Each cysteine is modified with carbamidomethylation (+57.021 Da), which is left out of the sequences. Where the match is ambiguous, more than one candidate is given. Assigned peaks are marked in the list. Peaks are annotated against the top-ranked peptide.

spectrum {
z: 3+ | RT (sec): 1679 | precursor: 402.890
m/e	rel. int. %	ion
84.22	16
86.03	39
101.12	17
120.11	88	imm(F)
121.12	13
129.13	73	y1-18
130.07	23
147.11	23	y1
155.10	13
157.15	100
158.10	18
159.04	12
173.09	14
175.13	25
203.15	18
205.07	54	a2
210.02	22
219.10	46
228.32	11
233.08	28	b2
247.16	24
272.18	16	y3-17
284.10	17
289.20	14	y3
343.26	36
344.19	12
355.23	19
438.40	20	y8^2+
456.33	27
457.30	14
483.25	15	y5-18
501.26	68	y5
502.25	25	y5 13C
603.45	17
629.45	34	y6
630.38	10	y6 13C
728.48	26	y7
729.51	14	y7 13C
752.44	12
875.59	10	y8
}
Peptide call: TMVFVKPDAAK
Match confidence: 99%
Alternatives: -
Mods: none | Calculated mass: 1205.6478 Da | Matched intensity: 48% | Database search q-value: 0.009 | Protein's organism: Toxoplasma gondii | Precursor neutral mass: 1205.648 Da

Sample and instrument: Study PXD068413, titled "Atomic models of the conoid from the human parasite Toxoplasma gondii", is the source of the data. The sample was obtained from Toxoplasma gondii. The protease used was trypsin. The mass spectrometer was Orbitrap Eclipse. Fragment m/z values are accurate only to about 0.5.